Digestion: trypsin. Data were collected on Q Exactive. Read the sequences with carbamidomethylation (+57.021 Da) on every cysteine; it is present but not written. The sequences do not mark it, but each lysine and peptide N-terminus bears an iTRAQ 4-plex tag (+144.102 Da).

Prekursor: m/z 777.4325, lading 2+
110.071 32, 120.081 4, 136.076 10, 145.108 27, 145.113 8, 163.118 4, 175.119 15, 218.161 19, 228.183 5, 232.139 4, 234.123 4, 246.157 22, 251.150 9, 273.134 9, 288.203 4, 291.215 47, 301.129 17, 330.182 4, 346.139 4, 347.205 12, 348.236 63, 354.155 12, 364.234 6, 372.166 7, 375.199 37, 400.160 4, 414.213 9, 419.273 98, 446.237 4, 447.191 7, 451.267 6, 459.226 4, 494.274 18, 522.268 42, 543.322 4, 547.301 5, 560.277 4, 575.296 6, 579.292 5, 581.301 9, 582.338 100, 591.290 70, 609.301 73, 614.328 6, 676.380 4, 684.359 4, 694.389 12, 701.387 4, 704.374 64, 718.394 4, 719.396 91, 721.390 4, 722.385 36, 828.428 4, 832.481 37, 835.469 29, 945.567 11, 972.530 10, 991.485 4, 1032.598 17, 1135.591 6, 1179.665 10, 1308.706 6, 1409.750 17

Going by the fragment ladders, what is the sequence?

In neutral form, the 2+ precursor at m/z 777.4325 has a mass of 1552.850 Da.

The y ions, taken from the C-terminus, build up from water plus a proton (19.018):
y1 291.215: +272.197 = K(+144.10)
y2 348.236: +57.021 = G
y3 419.273: +71.037 = A
y4 582.338: +163.065 = Y
y5 719.396: +137.058 = H
y6 832.481: +113.085 = L/I
y7 945.567: +113.086 = L/I
y8 1032.598: +87.031 = S
y9 1179.665: +147.067 = F
y10 1308.706: +129.041 = E
From: last y ion; to: whole peptide (MH+); difference: 245.15 = T with the terminal +144.10

b series from the N-terminal end, starting value H+ (1.007):
b1 246.157: +245.150 = T with the terminal +144.10
b2 375.199: +129.042 = E
b3 522.268: +147.069 = F
b4 609.301: +87.033 = S
b5 722.385: +113.084 = L/I
b6 835.469: +113.084 = L/I
b7 972.530: +137.061 = H
b8 1135.591: +163.061 = Y
Last b -> MH+ - H2O (whole peptide): 400.26 = tentatively K(+144.10) + Q, order unknown

The peptide TEFSIIHYAGK is the match, with a theoretical mass of 1552.849 Da. Telling L from I takes more than these masses.

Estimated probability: 99%
Annotation:
110.071 → imm(H)
120.081 → imm(F)
136.076 → imm(Y)
145.108 → tag ion
218.161 → a1
246.157 → b1
251.150 → IH internal
273.134 → HY-CO internal
291.215 → y1
301.129 → HY internal
347.205 → a2
348.236 → y2
364.234 → IIH internal
372.166 → HYA internal
375.199 → b2
414.213 → IHY internal
419.273 → y3
451.267 → SIIH internal
494.274 → a3
522.268 → b3
581.301 → a4
582.338 → y4
591.290 → b4-H2O
609.301 → b4
694.389 → a5
704.374 → b5-H2O
719.396 → y5
722.385 → b5
832.481 → y6
835.469 → b6
945.567 → y7
972.530 → b7
1032.598 → y8
1135.591 → b8
1179.665 → y9
1308.706 → y10